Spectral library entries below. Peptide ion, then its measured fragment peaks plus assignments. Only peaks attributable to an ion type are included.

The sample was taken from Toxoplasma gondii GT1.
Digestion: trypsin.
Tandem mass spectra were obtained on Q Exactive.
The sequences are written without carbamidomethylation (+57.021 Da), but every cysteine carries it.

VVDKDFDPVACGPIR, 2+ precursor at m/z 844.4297
120.081 17 imm F
171.149 86 a2
175.119 47 y1
199.144 39 b2
244.129 150 internal DK
314.172 35 b3
343.198 15 internal VDK
359.156 63 internal DKD
368.232 10 y3-NH3
385.254 14 y3
425.251 12 y4-NH3
458.224 18 internal VDKD
506.224 59 internal DKDF
539.283 47 b5-H2O
557.294 115 b5
602.308 59 y5
656.318 10 y6-NH3
673.344 101 y6
676.364 19 a6
686.355 11 b6-H2O
687.844 87 y12++
704.362 60 b6
736.850 11 y13-NH3++
745.361 87 y13++
772.412 19 y7
794.894 34 y14++
801.381 18 b7-H2O
819.388 175 b7
835.422 20 prec-H2O++
869.466 999 y8
966.474 11 y9-H2O
984.493 189 y9
1015.501 17 b9
1016.502 18 b9 iso1
1086.552 13 b10
1131.561 194 y10
1246.589 285 b11
1374.682 30 y12
1472.688 10 y13-NH3
1489.718 57 y13
Match probability: 0.99

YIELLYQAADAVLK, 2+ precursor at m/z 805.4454
129.102 134 y1-H2O
130.086 73 y1-NH3
136.075 999 imm Y
143.117 70 internal AV-CO
147.112 121 y1
171.112 54 internal AV
199.180 48 internal LL-CO
215.138 104 internal IE-CO
227.175 79 internal LL
242.184 47 y2-H2O
243.133 250 internal IE
249.159 841 a2
260.195 104 y2
277.154 546 b2
292.127 62 internal YQ
329.144 54 internal AADA
338.206 54 internal IEL-H2O
356.217 186 internal IEL
357.175 40 internal ADAV
359.263 44 y3
390.239 39 internal LLY
399.230 39 y8-H2O++
405.209 55 internal LYQ
406.196 581 b3
430.303 131 y4
491.283 77 a4
501.266 38 b4-H2O
519.281 273 b4
545.324 103 y5
616.363 147 y6
632.361 56 b5
687.405 246 y7
797.445 46 y8-H2O
798.430 135 y8-NH3
815.464 239 y8
978.523 573 y9
1091.604 326 y10
1204.690 150 y11
1333.737 147 y12
Match probability: 0.99

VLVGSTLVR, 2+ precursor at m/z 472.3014
72.081 622 imm V
74.061 32 imm T
86.097 999 imm L/I
129.102 153 internal VG-CO
157.097 33 internal VG
158.092 15 y1-NH3
175.119 173 y1
185.165 807 a2
197.129 39 internal TL-H2O
213.160 517 b2
215.140 28 internal TL
226.120 19 internal VGS-H2O
244.131 21 internal VGS
274.187 26 y2
357.218 19 y7-H2O++
359.194 20 internal GSTL
387.271 25 y3
488.319 42 y4
575.351 90 y5
614.359 27 y6-H2O
632.373 620 y6
731.441 750 y7
844.530 44 y8
Match probability: 0.99